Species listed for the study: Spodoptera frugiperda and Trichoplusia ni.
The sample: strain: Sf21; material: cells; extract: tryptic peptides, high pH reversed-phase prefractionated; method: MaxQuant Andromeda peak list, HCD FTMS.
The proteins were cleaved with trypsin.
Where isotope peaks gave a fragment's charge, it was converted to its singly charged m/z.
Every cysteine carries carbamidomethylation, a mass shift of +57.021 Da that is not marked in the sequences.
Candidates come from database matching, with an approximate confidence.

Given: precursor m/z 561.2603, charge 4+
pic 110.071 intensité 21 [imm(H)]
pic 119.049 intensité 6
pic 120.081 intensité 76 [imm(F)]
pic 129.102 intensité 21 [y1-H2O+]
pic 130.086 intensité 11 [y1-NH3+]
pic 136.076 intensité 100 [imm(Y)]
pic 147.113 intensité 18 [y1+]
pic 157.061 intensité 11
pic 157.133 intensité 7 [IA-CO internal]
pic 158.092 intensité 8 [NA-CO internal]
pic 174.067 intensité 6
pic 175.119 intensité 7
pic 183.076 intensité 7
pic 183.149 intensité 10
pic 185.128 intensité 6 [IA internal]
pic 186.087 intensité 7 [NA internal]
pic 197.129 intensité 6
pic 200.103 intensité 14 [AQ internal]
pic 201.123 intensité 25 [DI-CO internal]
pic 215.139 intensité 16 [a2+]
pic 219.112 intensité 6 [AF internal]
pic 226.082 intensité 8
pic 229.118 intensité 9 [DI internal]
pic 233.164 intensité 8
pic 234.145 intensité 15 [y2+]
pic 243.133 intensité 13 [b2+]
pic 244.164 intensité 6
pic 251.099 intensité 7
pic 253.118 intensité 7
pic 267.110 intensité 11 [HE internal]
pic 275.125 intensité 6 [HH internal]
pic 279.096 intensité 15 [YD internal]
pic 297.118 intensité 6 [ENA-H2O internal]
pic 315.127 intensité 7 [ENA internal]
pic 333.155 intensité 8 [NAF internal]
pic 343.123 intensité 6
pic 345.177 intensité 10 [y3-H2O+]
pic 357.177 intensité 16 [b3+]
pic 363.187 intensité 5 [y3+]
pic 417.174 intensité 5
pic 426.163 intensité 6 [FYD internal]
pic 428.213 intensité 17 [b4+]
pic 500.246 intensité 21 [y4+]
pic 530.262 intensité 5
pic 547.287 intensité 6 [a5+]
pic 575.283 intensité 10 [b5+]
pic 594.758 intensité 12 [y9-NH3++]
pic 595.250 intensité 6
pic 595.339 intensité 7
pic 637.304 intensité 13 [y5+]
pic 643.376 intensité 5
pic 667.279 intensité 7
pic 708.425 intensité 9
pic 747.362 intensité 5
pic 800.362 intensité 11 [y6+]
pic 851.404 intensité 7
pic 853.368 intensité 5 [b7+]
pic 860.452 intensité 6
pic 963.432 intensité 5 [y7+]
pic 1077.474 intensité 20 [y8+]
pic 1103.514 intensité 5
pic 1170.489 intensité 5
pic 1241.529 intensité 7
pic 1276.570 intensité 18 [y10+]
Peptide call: LENAFYDIAQNYYHHESK
P(correct): 99%
PTMs: none
Chemical formula: C102H140N26O32
Matched intensity: 78%
Backbone bonds with an ion: 14 of 17